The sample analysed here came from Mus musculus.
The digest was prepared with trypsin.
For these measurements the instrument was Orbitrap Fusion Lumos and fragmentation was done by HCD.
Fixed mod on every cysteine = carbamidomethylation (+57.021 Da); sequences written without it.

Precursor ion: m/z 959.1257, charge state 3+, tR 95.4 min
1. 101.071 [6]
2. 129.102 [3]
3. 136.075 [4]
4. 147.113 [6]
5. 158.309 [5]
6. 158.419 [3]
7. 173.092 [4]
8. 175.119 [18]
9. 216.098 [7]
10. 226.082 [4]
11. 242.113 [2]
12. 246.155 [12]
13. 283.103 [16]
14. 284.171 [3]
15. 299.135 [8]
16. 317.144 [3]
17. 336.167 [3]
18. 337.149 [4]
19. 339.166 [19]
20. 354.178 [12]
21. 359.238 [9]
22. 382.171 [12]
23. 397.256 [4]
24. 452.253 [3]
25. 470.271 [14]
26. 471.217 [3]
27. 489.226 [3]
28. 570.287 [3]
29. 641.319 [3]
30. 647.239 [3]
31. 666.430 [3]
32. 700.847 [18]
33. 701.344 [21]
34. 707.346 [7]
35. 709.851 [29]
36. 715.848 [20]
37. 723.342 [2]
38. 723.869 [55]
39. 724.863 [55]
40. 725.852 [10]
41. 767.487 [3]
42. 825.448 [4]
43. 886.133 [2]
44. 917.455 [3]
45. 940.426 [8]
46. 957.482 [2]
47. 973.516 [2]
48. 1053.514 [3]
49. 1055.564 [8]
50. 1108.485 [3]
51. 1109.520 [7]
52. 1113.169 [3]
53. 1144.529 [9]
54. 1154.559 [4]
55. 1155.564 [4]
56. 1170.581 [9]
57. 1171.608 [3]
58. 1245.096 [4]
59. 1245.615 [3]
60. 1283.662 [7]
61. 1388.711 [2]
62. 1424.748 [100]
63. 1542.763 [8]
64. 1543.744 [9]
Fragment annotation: 147.113 y1+ +K; 284.171 y2+ +H; 397.256 y3+ +L; 666.430 y6+ +GLV; 767.487 y7+ +T; 1055.564 y9+ +CQ; 1170.581 y10+ +D; 1283.662 y11+ +I; 1542.763 y13+ +CV; 1144.529 y21++; 173.092 b2+ +AT; 489.226 b5+ +SQT; 129.102 y1-H2O+; 242.113 b3-H2O+; 471.217 b5-H2O+; 570.287 b6-H2O+; 641.319 b7-H2O+; 101.071 imm Q
Likeliest peptide: ATSQTVATCGGEAVCVIDCQTGLVLHK
Confidence: 0.90
Mods: only the fixed ones
Formula: C118H199N35O42S3
Intensity explained: 14%
Backbone bonds with an ion: 12 of 26
From protein: Leucine-rich repeat and WD repeat-containing protein 1 (LRWD1, Q8BUI3)
Observed mass: 2874.355 Da
Order taken from the database: A1-T2, S3-T5, A7-V14, C15-V16, C19-Q20, G22-V24